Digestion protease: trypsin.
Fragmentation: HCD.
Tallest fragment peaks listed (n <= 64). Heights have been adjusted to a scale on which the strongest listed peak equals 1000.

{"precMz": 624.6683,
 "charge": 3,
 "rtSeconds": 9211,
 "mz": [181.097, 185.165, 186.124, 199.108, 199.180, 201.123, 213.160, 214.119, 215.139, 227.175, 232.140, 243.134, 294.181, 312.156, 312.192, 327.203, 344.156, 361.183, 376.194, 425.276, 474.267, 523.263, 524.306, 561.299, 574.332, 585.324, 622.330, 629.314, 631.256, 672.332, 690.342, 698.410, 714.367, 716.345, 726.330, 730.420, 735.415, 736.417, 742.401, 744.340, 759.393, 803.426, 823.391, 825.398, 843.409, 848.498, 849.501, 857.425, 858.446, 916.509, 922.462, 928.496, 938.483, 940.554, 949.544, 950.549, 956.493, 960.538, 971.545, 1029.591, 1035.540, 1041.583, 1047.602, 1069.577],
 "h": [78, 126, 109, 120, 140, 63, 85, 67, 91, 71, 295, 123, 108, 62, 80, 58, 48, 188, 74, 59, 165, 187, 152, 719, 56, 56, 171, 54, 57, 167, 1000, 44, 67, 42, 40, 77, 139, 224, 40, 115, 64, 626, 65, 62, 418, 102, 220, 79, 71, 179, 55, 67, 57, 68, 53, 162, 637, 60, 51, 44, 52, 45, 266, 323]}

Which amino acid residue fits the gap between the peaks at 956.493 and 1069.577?
Gap of 113.084 observed, consistent with residue mass 113.084 for leucine or isoleucine (L/I).

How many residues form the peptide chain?
Length: 16 residues.

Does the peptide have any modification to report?
Modifications to report: none.

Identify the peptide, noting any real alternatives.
{"VLDKEEEILIESIEGR": 0.99}

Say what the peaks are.
181.097 -> y3 2+, 185.165 -> a2, 199.180 -> int(IL-CO), 201.123 -> int(SI), 213.160 -> b2, 215.139 -> int(EI-CO), 227.175 -> int(IL), 232.140 -> y2, 243.134 -> int(EI), 344.156 -> y3-NH3, 361.183 -> y3, 474.267 -> y4, 561.299 -> y5, 585.324 -> b5, 672.332 -> y6-H2O, 690.342 -> y6, 714.367 -> b6, 803.426 -> y7, 825.398 -> b7-H2O, 843.409 -> b7, 916.509 -> y8, 928.496 -> a8, 938.483 -> b8-H2O, 956.493 -> b8, 1029.591 -> y9, 1041.583 -> a9, 1069.577 -> b9

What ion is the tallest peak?
Peak at m/z 690.342, assigned y6: the last 6 residues (ESIEGR), charge 1+.

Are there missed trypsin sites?
The peptide has 1, after K4.

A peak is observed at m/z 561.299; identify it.
m/z 561.299, ion y5, the last 5 residues (SIEGR), charge 1+.